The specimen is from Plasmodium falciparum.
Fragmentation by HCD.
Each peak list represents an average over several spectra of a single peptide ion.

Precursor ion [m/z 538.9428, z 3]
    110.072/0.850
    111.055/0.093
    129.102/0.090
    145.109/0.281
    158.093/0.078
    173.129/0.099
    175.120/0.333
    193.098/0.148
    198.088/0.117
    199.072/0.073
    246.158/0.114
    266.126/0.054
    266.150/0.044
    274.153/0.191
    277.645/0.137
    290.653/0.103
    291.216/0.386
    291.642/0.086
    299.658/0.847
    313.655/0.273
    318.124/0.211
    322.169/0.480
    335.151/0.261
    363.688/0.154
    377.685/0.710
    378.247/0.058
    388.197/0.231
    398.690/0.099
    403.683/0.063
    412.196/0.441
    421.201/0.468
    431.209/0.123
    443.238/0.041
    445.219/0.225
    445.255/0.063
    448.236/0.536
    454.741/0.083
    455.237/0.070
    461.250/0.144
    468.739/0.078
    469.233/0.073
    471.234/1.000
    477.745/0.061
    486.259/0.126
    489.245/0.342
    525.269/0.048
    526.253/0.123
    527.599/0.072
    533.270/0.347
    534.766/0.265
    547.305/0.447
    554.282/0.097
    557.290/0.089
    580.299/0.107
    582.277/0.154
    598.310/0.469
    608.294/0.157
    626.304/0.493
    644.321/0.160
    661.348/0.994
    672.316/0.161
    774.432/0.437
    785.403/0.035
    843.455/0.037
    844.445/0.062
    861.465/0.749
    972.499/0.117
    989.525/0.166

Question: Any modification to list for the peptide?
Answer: Yes, it bears an iTRAQ 4-plex tag on the N-terminus and carbamidomethylation on C11.

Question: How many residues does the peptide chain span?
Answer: 12 residues long.

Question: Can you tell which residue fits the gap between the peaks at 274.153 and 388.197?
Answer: The distance between the peaks is 114.044, which fits the residue mass of asparagine (N), 114.043.

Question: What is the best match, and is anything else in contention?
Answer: [iTRAQ4plex]-ENTHQSLNVLC[Carbamidomethyl]R
Estimated confidence: 0.99
Could also be: n/a

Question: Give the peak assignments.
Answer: H immonium (110.07); intact tag (145.11); y1-NH3 (158.09); y1 (175.12); a1 (246.16); internal HQ (266.13); b1 (274.15); b4 2+ (313.66); y2-NH3 (318.12); y2 (335.15); b5 2+ (377.69); b2 (388.20); b6-H2O 2+ (412.20); b6 2+ (421.20); y3-NH3 (431.21); y3 (448.24); a3 (461.25); b7-H2O 2+ (468.74); b7-NH3 2+ (469.23); b3-H2O (471.23); b7 2+ (477.75); y8-H2O 2+ (486.26); b3 (489.25); b8-NH3 2+ (526.25); precursor-NH3 3+ (533.27); b8 2+ (534.77); y4 (547.31); a4 (598.31); b4-H2O (608.29); b4 (626.30); y5-NH3 (644.32); y5 (661.35); y6 (774.43); y7-H2O (843.46); y7-NH3 (844.45); y7 (861.47); y8-NH3 (972.50); y8 (989.53)

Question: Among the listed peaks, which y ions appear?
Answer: y1, y2, y3, y4, y5, y6, y7 and y8.

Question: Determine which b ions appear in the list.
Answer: b1, b2, b3, b4, b5, b6, b7 and b8.